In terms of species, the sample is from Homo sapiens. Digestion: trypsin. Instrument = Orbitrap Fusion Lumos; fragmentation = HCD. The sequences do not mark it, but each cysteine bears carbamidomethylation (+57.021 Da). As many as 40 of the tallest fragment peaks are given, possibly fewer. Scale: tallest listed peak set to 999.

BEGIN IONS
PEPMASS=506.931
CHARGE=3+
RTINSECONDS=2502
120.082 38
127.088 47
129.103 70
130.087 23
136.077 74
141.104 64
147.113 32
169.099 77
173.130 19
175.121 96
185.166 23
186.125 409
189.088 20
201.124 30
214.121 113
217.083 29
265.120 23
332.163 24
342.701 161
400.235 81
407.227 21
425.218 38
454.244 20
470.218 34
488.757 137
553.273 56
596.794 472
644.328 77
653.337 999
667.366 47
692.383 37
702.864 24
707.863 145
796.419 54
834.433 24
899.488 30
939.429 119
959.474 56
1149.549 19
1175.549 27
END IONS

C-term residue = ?
R, that is, arginine.

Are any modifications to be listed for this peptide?
Yes, report deamidation on Q7.

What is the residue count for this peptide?
Length: 12 residues.

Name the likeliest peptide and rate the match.
NVLSEYQ[+0.9840]QRPQR
Assignment confidence: 0.95

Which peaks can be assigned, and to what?
| m/z | ion |
|---|---|
| 136.077 | Imm-Y |
| 173.130 | LS-CO internal |
| 175.121 | y1 |
| 186.125 | a2 |
| 189.088 | SE-CO internal |
| 201.124 | LS internal |
| 214.121 | b2 |
| 217.083 | SE internal |
| 342.701 | y5^2 |
| 400.235 | y3 |
| 407.227 | y6^2 |
| 488.757 | y7^2 |
| 553.273 | y8^2 |
| 596.794 | y9^2 |
| 644.328 | y10-H2O^2 |
| 653.337 | y10^2 |
| 667.366 | y5-NH3 |
| 702.864 | y11^2 |
| 796.419 | y6-NH3 |
| 959.474 | y7-NH3 |
| 1175.549 | y9-NH3 |

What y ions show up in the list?
y1, y3, y5, y6, y7, y8, y9, y10 and y11.

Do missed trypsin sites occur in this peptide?
No, none.